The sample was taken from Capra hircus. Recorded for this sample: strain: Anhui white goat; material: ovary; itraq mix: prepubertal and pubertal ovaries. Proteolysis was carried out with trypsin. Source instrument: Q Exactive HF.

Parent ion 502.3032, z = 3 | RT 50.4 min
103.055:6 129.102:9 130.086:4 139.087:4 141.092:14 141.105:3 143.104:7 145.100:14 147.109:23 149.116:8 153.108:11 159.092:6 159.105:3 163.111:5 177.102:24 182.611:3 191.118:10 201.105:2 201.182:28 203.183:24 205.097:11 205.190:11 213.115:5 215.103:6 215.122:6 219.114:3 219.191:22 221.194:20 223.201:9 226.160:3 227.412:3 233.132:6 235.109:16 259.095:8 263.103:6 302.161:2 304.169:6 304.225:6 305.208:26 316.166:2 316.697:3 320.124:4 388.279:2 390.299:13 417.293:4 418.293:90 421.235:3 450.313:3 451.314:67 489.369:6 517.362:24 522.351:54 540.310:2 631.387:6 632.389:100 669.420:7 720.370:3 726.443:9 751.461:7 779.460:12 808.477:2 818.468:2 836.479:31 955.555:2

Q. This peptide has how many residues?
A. Its length is 8 residues.

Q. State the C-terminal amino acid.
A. Lysine, written K.

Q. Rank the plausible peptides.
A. (itraq8)-LVDFGFAK(itraq8) (99%)

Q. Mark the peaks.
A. 632.389 = b3, 418.293 = b1, 451.314 = y1, 522.351 = y2, 836.479 = b5, 305.208 = intact tag, 177.102 = int FG-CO, 517.362 = b2, 235.109 = int DF-CO, 390.299 = a1, 779.460 = b4, 205.097 = int FG, 191.118 = int FA-CO, 726.443 = y4, 669.420 = y3, 751.461 = a4, 263.103 = int DF, 215.103 = int VD, 489.369 = a2, 320.124 = int DFG, 226.160 = y1^2, 219.114 = int FA, 818.468 = b5-H2O, 808.477 = a5

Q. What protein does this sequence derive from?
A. cGMP-dependent protein kinase (PRKG2, A0A452EPF5), residues 592 to 599; number of other genes with the same peptide: 3.

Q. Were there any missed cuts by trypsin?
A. No, none.

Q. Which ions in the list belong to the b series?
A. b1, b2, b3, b4 and b5.